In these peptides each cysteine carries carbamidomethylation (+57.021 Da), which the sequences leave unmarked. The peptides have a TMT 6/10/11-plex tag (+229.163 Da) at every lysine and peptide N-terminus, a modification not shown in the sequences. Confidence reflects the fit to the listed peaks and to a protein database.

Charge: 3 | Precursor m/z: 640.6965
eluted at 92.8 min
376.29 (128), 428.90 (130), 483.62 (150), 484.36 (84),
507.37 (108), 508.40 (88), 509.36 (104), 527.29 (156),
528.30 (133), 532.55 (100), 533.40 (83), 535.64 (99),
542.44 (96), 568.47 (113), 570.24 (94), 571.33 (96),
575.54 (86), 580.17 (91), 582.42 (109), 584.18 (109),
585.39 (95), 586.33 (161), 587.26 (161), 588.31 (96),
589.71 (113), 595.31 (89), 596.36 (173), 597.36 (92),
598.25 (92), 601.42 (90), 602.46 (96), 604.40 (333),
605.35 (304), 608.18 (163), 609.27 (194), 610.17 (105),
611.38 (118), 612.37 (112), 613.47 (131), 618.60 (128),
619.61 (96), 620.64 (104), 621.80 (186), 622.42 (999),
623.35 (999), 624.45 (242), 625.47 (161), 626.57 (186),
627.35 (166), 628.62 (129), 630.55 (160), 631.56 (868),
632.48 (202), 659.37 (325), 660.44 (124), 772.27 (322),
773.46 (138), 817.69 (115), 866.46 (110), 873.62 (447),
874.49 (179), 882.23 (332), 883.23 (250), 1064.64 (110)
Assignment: GGSLDLYELVEALRR, probability 90%
PTMs: only the fixed ones | Precursor error: -0.1 ppm | Share of listed intensity explained: 22%
Peak identities: y10^2 = 631.56, b14^2 = 873.62, b5 = 659.37, b6 = 772.27, b6+i = 773.46, y7^2 = 428.90, b5+i = 660.44, y14^2 = 817.69, b8 = 1064.64

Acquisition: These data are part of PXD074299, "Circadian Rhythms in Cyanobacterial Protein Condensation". Material from Synechococcus elongatus PCC 7942 = FACHB-805 was analysed. The sample: strain: PCC 7942; time: dawn; extract: soluble supernatant fraction. Proteolytic enzyme: trypsin. Fragmentation: CID; instrument: Orbitrap Fusion Lumos. Fragment tolerance: 0.5 m/z.